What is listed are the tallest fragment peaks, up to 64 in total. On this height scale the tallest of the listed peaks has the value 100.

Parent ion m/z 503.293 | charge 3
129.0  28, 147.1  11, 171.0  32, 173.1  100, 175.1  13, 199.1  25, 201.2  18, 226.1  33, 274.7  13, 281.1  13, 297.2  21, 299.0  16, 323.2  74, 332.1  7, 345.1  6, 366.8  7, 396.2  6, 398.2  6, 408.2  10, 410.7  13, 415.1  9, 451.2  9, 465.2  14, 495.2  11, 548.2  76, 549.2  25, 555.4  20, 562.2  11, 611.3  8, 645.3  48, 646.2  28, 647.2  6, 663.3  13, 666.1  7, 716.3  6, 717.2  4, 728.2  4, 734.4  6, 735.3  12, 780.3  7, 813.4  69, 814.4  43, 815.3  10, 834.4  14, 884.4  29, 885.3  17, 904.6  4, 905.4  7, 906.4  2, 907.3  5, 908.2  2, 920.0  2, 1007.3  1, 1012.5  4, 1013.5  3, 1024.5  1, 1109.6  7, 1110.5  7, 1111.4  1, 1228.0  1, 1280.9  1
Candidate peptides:
1) SLPTPKAPAPPLYR: 99%
PTMs: none | Cleavages seen: 10 of 13 | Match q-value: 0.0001 | Neutral mass: 1506.857 Da | Order not fixed by the main ion series: S1-L2, P3-T4, L12-Y13
Peaks accounted for: 173.1 -> a2, 175.1 -> y1, 201.2 -> b2, 226.1 -> y3(2+), 274.7 -> y4(2+), 281.1 -> b3-NH3, 323.2 -> y5(2+), 451.2 -> y3, 548.2 -> y4, 549.2 -> y4 M+1, 555.4 -> y10(2+), 645.3 -> y5, 716.3 -> y6, 813.4 -> y7, 814.4 -> y7 M+1, 884.4 -> y8, 885.3 -> y8 M+1, 1012.5 -> y9, 1013.5 -> y9 M+1, 1109.6 -> y10

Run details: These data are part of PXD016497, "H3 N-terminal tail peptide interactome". The sample was taken from Xenopus laevis. Recorded for this sample: material: egg extract; extract: biotinylated H3.3 N-terminal tail peptide pull-down, streptavidin beads. The peptides result from digestion with trypsin. Which instrument and fragmentation? Orbitrap Fusion and HCD. Low-resolution MS/MS; allow 0.5 m/z on fragment masses.